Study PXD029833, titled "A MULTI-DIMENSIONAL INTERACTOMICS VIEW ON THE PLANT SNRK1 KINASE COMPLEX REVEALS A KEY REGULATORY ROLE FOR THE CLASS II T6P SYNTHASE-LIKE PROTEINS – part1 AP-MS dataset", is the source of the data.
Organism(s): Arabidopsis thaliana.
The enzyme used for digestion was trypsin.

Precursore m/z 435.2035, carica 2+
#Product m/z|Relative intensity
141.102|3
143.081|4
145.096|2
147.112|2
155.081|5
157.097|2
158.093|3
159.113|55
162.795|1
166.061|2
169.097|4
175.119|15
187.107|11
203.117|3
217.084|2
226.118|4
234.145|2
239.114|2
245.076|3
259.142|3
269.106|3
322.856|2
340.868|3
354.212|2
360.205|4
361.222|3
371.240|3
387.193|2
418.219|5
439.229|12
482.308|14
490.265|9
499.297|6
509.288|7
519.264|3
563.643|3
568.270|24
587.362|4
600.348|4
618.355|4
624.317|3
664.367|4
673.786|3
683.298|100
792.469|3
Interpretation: SVDEYTR, 95%
PTMs: none
Molecular formula: C36H56N10O15
Theoretical neutral mass: 868.3927 Da
Bonds covered: 4 of 6
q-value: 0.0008
Order not fixed by the main ion series: S1-V2, Y5-T6
Peak identities: 158.093: y1-NH3; 159.113: a2; 169.097: b2-H2O; 175.119: y1; 187.107: b2; 245.076: internal-DE; 259.142: y2-NH3; 439.229: y3; 568.270: y4; 683.298: y5